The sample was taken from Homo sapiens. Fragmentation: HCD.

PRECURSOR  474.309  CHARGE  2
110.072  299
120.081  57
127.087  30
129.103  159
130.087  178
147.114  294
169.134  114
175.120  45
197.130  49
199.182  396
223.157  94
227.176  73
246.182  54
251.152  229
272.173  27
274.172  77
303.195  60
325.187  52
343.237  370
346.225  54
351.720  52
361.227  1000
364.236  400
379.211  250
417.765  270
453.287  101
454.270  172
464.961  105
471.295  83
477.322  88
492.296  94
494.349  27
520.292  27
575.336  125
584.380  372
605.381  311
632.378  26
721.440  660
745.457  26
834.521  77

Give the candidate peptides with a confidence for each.
* ILHIQPVK (0.99)

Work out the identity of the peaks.
147.11: y1, 246.18: y2, 343.24: y3, 471.30: y4, 584.38: y5, 721.44: y6, 361.23: y6^2+, 834.52: y7, 417.77: y7^2+, 227.18: b2, 364.24: b3, 477.32: b4, 605.38: b5, 303.20: b5^2+, 351.72: b6^2+, 129.10: y1-18, 130.09: y1-17, 453.29: y4-18, 454.27: y4-17, 346.23: b3-18, 199.18: a2, 169.13: int. PV-28, 197.13: int. PV, 223.16: int. LH-28, 251.15: int. LH, 325.19: int. QPV, 379.21: int. HIQ, 492.30: int. LHIQ, 110.07: immonium H

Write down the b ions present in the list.
b2, b3, b4, b5 and b6.

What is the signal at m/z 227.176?
m/z: 227.176 | Ion: b2 | Description: the first 2 residues (IL), charge 1+

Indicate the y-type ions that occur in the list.
y1, y2, y3, y4, y5, y6 and y7.